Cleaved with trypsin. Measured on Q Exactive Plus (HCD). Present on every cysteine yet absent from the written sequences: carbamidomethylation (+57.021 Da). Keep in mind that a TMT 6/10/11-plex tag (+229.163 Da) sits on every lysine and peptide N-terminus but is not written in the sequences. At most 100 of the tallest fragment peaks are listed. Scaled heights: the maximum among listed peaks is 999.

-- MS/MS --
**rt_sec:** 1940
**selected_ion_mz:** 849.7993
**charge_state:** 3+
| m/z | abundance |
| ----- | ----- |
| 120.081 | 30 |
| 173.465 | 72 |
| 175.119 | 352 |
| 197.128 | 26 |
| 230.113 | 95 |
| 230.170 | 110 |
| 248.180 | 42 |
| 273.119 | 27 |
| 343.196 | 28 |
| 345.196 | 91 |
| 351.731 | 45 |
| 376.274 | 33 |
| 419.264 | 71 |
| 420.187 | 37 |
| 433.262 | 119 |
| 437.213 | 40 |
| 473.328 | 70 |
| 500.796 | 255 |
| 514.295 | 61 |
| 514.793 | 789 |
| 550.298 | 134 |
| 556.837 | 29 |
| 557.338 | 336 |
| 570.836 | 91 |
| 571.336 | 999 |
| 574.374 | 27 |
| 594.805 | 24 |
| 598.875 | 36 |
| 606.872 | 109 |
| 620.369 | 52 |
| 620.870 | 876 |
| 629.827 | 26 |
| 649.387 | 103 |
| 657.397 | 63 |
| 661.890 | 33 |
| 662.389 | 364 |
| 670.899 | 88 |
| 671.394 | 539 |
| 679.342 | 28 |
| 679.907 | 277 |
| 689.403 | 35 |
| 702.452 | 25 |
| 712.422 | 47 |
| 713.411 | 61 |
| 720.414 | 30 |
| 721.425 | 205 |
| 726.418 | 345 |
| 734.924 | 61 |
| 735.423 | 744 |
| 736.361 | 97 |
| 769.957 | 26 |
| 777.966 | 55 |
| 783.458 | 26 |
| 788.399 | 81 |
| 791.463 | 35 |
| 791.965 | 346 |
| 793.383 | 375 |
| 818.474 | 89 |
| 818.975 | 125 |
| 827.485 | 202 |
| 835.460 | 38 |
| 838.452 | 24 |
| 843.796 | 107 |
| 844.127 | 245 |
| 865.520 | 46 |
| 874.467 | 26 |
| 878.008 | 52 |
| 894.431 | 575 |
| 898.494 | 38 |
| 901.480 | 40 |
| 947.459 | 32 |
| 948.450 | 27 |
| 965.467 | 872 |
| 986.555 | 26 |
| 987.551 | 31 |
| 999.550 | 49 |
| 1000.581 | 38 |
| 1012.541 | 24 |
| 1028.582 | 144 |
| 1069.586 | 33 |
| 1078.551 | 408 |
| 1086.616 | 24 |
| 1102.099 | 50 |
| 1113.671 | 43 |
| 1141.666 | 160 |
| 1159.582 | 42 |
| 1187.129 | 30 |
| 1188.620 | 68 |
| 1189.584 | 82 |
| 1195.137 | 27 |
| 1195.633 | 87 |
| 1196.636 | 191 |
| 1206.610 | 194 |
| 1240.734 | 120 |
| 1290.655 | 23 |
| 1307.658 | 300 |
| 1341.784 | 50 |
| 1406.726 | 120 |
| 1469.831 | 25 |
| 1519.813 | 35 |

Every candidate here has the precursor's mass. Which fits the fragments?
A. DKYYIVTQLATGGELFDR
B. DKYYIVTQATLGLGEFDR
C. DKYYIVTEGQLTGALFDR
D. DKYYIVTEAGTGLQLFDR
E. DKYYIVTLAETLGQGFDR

DKYYIVTQLATGGELFDR, candidate A.

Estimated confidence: firm
Peak assignments: 175.12: y1, 437.21: y3, 550.30: y4, 679.34: y5, 736.36: y6, 793.38: y7, 894.43: y8, 965.47: y9, 1078.55: y10, 1206.61: y11, 1307.66: y12, 1406.73: y13, 1519.81: y14, 1102.10: y17^2+, 345.20: b1, 702.45: b2, 351.73: b2^2+, 865.52: b3, 433.26: b3^2+, 1028.58: b4, 514.79: b4^2+, 1141.67: b5, 571.34: b5^2+, 1240.73: b6, 620.87: b6^2+, 1341.78: b7, 671.39: b7^2+, 1469.83: b8, 735.42: b8^2+, 791.97: b9^2+, 827.49: b10^2+, 878.01: b11^2+, 999.55: b14^2+, 1187.13: b17^2+, 273.12: y2-17, 420.19: y3-17, 947.46: y9-18, 1189.58: y11-17, 594.81: y11-18^2+, 662.39: b7-18^2+, 726.42: b8-18^2+, 783.46: b9-17^2+, 818.47: b10-18^2+, 818.98: b10-17^2+, 1000.58: a4, 1113.67: a5, 843.80: p-18^3+, 844.13: p-17^3+, 230.11: int(TQ), 343.20: int(TQL), 120.08: imm(F), 230.17: tag ion